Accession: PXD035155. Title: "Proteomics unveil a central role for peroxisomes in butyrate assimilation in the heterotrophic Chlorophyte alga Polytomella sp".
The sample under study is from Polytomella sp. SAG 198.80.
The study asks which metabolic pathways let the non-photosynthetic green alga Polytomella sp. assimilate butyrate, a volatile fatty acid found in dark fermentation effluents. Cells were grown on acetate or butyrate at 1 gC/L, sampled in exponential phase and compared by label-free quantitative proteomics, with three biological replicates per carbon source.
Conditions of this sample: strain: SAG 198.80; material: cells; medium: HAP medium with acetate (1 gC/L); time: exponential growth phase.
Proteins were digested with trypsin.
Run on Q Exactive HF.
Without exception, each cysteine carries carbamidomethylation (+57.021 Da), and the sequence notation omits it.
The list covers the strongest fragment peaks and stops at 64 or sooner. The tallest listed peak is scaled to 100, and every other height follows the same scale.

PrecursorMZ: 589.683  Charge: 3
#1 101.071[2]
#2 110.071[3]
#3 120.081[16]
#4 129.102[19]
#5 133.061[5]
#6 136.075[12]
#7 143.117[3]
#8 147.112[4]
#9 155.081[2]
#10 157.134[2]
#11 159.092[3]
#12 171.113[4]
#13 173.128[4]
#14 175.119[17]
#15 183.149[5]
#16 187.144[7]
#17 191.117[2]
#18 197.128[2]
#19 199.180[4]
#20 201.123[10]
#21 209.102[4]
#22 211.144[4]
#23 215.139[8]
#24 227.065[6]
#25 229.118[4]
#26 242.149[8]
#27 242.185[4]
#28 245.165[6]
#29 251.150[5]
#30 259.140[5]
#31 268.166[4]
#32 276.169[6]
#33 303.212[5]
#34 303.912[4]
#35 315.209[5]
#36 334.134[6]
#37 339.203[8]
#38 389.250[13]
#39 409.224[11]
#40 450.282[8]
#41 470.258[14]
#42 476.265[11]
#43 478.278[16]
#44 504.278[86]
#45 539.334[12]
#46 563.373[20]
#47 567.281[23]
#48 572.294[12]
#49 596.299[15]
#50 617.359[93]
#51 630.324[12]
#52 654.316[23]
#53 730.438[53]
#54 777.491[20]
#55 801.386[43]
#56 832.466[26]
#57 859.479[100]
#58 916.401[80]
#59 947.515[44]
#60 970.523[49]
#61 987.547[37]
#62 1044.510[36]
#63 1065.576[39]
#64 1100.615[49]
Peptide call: LKSPLQLQELLDITR
Match confidence: 0.99
Chemical formula: C79H139N21O24
Calculated monoisotopic mass: 1766.0302 Da
Intensity explained: 49%
Bonds covered: 10 of 14
Protein: Inositol hexakisphosphate and diphosphoinositol-pentakisphosphate kinase (PPAR00522_LOCUS11338, A0A7S0YE26)
Order taken from the database: L1-K2, S3-Q6
Assigned peaks: 101.071: Q immonium | 175.119: y1 | 183.149: int PL-CO | 187.144: int IT-CO | 197.128: int IT-H2O | 201.123: int LD-CO | 211.144: int PL | 215.139: int IT | 229.118: int LD | 242.149: int LQ | 242.185: b2 | 259.140: y2-NH3 | 276.169: y2 | 339.203: int PLQ | 389.250: y3 | 504.278: y4 | 617.359: y5 | 730.438: y6 | 859.479: y7 | 970.523: y8-NH3 | 987.547: y8 | 1100.615: y9